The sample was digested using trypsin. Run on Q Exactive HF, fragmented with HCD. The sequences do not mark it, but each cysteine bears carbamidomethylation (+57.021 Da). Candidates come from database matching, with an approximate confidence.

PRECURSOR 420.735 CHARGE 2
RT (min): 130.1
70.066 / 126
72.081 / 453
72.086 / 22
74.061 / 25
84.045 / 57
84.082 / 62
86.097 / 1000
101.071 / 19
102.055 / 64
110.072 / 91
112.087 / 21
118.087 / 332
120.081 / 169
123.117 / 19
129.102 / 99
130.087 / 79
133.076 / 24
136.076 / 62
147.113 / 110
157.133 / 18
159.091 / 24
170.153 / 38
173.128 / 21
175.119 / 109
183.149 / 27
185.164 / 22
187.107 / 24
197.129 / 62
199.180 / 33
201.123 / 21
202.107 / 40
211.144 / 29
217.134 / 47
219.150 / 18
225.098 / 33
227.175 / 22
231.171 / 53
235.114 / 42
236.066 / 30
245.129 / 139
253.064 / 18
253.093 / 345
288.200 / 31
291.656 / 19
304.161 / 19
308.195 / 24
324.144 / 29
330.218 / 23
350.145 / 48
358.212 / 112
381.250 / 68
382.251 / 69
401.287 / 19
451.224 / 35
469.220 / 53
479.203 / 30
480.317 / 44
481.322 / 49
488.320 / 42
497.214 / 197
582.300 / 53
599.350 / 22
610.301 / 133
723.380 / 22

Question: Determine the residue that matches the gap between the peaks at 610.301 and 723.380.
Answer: Observed difference: 113.079. Matching residue: leucine or isoleucine (L/I). Residue mass: 113.084.

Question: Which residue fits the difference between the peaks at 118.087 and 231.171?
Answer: The spacing comes out at 113.084. That corresponds to leucine or isoleucine (L/I), residue mass 113.084.

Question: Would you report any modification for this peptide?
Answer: No, there is none to report.

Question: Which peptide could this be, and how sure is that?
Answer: DHPFLLV
How sure: 95%
Close rivals: n/a

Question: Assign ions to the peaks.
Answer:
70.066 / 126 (imm P)
72.081 / 453 (imm V)
72.086 / 22 (unknown)
74.061 / 25 (unknown)
84.045 / 57 (unknown)
84.082 / 62 (unknown)
86.097 / 1000 (imm L/I)
101.071 / 19 (unknown)
102.055 / 64 (unknown)
110.072 / 91 (imm H)
112.087 / 21 (unknown)
118.087 / 332 (y(1)+)
120.081 / 169 (imm F)
123.117 / 19 (unknown)
129.102 / 99 (unknown)
130.087 / 79 (unknown)
133.076 / 24 (unknown)
136.076 / 62 (unknown)
147.113 / 110 (unknown)
157.133 / 18 (unknown)
159.091 / 24 (unknown)
170.153 / 38 (unknown)
173.128 / 21 (unknown)
175.119 / 109 (unknown)
183.149 / 27 (unknown)
185.164 / 22 (unknown)
187.107 / 24 (unknown)
197.129 / 62 (unknown)
199.180 / 33 (int(LL-CO))
201.123 / 21 (unknown)
202.107 / 40 (unknown)
211.144 / 29 (unknown)
217.134 / 47 (int(PF-CO))
219.150 / 18 (unknown)
225.098 / 33 (a(2)+)
227.175 / 22 (int(LL))
231.171 / 53 (y(2)+)
235.114 / 42 (unknown)
236.066 / 30 (unknown)
245.129 / 139 (int(PF))
253.064 / 18 (unknown)
253.093 / 345 (b(2)+)
288.200 / 31 (unknown)
291.656 / 19 (unknown)
304.161 / 19 (unknown)
308.195 / 24 (unknown)
324.144 / 29 (unknown)
330.218 / 23 (unknown)
350.145 / 48 (b(3)+)
358.212 / 112 (int(PFL))
381.250 / 68 (unknown)
382.251 / 69 (unknown)
401.287 / 19 (unknown)
451.224 / 35 (unknown)
469.220 / 53 (a(4)+)
479.203 / 30 (b(4)-H2O+)
480.317 / 44 (unknown)
481.322 / 49 (unknown)
488.320 / 42 (unknown)
497.214 / 197 (b(4)+)
582.300 / 53 (a(5)+)
599.350 / 22 (unknown)
610.301 / 133 (b(5)+)
723.380 / 22 (b(6)+)

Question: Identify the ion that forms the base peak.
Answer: m/z 86.097 corresponds to imm L/I, i.e. the immonium ion of leucine or isoleucine.

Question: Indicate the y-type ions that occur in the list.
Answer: y1 and y2.

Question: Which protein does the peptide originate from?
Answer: SMB domain-containing protein (sbsp-1, O18003, Caenorhabditis elegans), residues 434 to 440.

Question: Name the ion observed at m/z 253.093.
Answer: That's b(2)+ at m/z 253.093, in other words the first 2 residues (DH), charge 1+.